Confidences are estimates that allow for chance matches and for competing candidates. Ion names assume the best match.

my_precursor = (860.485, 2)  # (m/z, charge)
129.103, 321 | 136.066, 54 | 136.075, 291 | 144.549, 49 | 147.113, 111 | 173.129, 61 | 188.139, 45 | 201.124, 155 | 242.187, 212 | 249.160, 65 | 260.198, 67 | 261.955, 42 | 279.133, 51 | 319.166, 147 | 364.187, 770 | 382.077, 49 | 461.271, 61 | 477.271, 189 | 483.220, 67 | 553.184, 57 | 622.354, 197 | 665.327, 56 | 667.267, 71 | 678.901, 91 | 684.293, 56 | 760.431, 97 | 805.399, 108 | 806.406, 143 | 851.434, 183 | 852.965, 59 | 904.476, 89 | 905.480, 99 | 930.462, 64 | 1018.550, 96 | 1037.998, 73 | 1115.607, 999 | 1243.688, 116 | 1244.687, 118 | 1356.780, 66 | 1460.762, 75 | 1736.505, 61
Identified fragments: 147.113 y1 | 260.198 y2 | 1018.550 y10 | 1115.607 y11 | 1243.688 y12 | 622.354 y12 2+ | 1356.780 y13 | 678.901 y13 2+ | 760.431 y14 2+ | 201.124 b2 | 364.187 b3 | 477.271 b4 | 1460.762 b14 | 129.103 y1-H2O | 242.187 y2-H2O | 173.129 a2 | 136.075 immonium Y | 1244.687 y12 M+1
Call: SLYLKPNNSSATALLK [fairly high]
Modifications: none
Calculated monoisotopic mass: 1718.9567 Da
Matched intensity: 70%
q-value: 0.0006
From protein: Anaphase-promoting complex subunit CDC16 (CDC16, P09798)
Location: 734-749

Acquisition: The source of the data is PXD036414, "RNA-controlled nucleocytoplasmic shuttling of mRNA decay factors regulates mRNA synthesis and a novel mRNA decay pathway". Sample organism: Saccharomyces cerevisiae. Recorded for this sample: treatment: anti-FLAG pull-down (bait Xrn1-FLAG); extract: SDS-PAGE in-gel tryptic digest. Digestion was done with trypsin. Spectra from Q Exactive, fragmentation method HCD.